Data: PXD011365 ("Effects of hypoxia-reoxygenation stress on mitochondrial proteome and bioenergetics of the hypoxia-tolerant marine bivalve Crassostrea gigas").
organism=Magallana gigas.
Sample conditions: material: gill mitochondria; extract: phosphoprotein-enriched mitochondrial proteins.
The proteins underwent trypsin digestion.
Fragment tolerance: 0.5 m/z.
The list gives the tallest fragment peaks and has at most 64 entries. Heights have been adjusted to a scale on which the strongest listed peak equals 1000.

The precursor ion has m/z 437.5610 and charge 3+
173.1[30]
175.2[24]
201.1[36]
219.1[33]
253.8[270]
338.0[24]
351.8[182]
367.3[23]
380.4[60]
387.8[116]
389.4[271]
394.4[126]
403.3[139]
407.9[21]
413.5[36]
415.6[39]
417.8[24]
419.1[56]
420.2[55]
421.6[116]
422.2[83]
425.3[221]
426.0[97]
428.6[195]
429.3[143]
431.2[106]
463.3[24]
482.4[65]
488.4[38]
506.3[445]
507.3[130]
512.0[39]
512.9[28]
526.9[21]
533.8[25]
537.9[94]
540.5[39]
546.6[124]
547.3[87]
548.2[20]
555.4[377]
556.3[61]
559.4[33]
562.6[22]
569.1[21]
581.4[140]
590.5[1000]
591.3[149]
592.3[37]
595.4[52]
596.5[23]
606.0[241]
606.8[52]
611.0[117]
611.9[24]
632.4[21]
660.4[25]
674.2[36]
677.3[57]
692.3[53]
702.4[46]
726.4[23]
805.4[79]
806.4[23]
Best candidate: MSEDKTIPVYK (0.99)
Molecular formula: C58H95N13O19S
Calculated mass: 1309.6588 Da
Error: +1.8 ppm
Intensity explained: 46%
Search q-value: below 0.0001
Order not shown by the fragments: K5-T6, P8-K11
Fragment matches: b2-H2O+ = 201.1; b2+ = 219.1; y4++ = 253.8; y6-H2O++ = 351.8; b7-H2O++ or y10+++ = 394.4; b7++ = 403.3; b4+ = 463.3; y8++ = 482.4; y4+ = 506.3; y4+ isotope = 507.3; y9-H2O++ = 537.9; y9++ = 546.6; y10-H2O++ = 581.4; y10++ = 590.5; b6+ = 692.3; b7+ = 805.4; b7+ isotope = 806.4